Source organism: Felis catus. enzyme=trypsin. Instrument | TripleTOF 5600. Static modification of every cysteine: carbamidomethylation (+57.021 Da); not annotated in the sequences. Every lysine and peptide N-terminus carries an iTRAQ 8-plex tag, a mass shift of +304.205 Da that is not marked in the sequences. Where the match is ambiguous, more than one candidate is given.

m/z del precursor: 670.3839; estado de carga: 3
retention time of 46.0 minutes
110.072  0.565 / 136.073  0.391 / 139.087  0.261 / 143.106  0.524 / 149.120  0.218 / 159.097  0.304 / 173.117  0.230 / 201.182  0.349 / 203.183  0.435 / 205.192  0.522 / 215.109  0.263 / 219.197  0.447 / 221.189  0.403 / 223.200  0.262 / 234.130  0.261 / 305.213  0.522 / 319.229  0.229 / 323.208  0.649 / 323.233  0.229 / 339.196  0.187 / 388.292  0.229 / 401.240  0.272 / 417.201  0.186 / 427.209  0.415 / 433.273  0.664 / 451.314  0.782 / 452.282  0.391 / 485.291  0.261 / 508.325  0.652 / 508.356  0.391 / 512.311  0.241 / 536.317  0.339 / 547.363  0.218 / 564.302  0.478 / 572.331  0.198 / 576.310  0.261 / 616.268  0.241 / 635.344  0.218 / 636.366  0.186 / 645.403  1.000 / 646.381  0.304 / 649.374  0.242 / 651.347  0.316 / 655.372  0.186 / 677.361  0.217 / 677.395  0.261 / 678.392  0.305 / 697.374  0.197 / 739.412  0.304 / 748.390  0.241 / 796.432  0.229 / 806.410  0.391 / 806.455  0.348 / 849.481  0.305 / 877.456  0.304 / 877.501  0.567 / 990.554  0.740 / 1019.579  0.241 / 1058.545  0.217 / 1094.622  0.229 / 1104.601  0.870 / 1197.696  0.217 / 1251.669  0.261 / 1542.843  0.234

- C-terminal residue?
  K, that is, lysine.

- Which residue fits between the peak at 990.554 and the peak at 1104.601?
  Gap 114.047: asparagine (N), residue mass 114.043.

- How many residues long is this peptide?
  Peptide length = 12 residues.

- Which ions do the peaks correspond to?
    110.072 immonium H
  305.213 intact tag
  323.208 y3^2
  433.273 b1
  451.314 y1
  536.317 a2
  564.302 b2
  645.403 y3
  677.395 b3
  990.554 b6
  1019.579 y6
  1104.601 b7
  1251.669 b8

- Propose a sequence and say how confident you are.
  #1 QMLEALNFLHGK 99%

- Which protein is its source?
  non-specific serine/threonine protein kinase (STK10, A0ABI7Y9T8), residues 140 to 151.

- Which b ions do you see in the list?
  b1, b2, b3, b6, b7 and b8.